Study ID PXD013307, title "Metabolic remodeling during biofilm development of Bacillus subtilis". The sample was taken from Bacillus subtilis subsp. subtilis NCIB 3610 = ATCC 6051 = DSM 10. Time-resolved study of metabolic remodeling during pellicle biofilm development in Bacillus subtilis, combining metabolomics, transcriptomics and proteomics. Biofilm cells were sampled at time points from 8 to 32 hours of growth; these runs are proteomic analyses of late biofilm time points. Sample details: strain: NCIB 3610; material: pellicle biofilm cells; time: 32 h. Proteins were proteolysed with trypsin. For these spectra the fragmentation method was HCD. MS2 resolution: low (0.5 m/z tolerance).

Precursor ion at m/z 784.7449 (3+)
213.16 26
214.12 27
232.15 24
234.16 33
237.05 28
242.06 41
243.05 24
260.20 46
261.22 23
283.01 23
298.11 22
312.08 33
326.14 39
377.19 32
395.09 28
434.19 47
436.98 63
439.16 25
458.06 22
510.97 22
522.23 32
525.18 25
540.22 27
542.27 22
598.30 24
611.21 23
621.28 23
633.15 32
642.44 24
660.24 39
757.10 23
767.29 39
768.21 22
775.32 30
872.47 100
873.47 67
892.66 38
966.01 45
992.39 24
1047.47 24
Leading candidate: TGTYFAIEHFDVVPDLITVSK - 90%
Elemental formula: C110H166N24O33 | Precursor error: +3.4 ppm | Intensity explained: 50% | Source protein: Probable 4-aminobutyrate aminotransferase (gabT, P94427) | Species: Bacillus subtilis | Stretches of unproven order: T1-T3, F5-H9, F10-V13, T18-V19, S20-K21
Labelled peaks:
a3: 232.15
y2: 234.16
b3-H2O: 242.06
b3: 260.20
a4: 395.09
y4: 434.19
y8 2+: 436.98
b9 2+: 510.97
a5: 542.27
y6: 660.24
y7: 775.32
y8: 872.47
y8 13C: 873.47
y17 2+: 966.01
a9: 992.39
y18 2+: 1047.47